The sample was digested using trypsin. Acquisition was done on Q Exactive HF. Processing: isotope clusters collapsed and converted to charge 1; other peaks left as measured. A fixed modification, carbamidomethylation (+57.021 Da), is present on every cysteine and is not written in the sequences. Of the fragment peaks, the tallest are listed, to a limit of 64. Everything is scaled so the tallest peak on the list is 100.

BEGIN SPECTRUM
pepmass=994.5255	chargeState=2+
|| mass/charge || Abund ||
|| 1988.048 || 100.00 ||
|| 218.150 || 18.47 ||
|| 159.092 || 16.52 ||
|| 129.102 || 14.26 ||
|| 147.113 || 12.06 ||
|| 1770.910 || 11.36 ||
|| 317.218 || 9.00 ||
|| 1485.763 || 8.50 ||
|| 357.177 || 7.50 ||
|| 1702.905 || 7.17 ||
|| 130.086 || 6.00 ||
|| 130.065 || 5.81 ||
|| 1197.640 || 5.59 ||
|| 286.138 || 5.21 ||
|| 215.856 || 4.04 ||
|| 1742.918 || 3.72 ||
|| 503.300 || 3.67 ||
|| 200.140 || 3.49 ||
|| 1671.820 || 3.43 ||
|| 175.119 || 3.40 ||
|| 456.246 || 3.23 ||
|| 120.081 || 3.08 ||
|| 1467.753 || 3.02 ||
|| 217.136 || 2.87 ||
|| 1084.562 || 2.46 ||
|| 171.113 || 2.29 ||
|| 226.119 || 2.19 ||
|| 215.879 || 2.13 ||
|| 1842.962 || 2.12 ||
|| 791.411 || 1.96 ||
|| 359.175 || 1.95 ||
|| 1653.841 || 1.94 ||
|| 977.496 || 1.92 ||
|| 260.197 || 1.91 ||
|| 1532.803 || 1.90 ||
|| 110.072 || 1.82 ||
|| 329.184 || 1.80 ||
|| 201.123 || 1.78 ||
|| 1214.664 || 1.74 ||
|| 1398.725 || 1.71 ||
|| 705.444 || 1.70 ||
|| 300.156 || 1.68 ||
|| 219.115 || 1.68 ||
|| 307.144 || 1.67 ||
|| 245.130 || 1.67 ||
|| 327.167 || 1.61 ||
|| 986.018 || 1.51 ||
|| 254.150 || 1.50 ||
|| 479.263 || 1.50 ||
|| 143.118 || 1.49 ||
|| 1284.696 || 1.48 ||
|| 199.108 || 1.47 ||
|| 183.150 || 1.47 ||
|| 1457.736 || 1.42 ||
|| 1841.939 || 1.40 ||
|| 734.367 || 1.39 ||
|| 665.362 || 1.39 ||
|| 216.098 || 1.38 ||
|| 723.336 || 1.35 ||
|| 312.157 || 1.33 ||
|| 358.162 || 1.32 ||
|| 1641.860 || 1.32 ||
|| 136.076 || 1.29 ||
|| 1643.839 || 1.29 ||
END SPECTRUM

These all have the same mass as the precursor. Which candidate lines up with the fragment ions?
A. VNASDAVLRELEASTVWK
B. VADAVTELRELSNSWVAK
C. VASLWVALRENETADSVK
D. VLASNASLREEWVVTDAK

Option B.

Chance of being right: 99%
Annotated peaks: 147.113 is y1, 218.150 is y2, 317.218 is y3, 503.300 is y4, 791.411 is y7, 1532.803 is y13, 1702.905 is y15, 171.113 is b2, 286.138 is b3, 357.177 is b4, 456.246 is b5, 1084.562 is b10, 1197.640 is b11, 1284.696 is b12, 1398.725 is b13, 1485.763 is b14, 1671.820 is b15, 1770.910 is b16, 1841.939 is b17, 129.102 is y1-H2O, 130.086 is y1-NH3, 200.140 is y2-H2O, 201.123 is y2-NH3, 1467.753 is b14-H2O, 734.367 is b14-H2O^2, 1653.841 is b15-H2O, 143.118 is a2, 329.184 is a4, 1643.839 is a15, 1742.918 is a16, 986.018 is parent-NH3^2, 1988.048 is parent, 159.092 is imm W